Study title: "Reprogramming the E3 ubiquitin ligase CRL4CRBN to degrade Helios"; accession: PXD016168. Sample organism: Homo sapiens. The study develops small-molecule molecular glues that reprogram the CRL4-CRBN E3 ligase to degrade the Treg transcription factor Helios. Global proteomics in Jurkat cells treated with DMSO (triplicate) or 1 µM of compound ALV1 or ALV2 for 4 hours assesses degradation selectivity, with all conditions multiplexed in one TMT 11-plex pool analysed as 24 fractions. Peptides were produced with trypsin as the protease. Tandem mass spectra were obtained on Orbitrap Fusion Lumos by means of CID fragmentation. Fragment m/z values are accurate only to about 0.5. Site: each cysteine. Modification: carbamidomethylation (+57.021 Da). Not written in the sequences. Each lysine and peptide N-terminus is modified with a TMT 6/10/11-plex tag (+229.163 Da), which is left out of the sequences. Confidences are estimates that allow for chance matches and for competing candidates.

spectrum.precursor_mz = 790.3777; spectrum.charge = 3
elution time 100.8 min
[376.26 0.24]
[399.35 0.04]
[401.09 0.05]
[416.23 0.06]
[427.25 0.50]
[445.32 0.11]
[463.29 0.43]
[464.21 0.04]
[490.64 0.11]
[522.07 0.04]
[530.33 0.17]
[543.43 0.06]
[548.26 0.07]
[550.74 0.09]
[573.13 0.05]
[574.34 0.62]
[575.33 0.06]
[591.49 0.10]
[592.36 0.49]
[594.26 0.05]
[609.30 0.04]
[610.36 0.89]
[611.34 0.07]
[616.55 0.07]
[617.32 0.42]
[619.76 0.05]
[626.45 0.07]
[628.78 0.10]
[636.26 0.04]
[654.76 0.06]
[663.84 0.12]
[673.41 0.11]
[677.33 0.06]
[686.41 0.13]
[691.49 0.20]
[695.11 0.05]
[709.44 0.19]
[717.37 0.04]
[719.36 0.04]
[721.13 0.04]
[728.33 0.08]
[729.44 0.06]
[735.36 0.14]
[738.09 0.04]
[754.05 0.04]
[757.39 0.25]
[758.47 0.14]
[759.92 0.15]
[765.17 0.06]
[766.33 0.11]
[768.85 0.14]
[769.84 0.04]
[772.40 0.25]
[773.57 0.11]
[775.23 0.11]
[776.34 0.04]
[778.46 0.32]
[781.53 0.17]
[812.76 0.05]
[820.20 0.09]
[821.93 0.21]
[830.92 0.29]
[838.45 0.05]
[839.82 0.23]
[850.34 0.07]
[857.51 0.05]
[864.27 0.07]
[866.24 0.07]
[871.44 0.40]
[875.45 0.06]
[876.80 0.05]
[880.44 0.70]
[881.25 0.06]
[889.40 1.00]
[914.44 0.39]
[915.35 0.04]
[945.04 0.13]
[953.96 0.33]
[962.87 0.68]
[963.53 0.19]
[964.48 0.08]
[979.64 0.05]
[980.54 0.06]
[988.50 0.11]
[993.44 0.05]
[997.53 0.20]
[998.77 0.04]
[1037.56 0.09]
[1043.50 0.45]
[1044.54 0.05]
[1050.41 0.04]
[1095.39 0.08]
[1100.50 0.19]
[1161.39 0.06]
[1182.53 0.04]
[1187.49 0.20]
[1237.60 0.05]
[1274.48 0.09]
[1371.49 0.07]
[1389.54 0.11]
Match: no reliable match
Observed mass: 2368.111 Da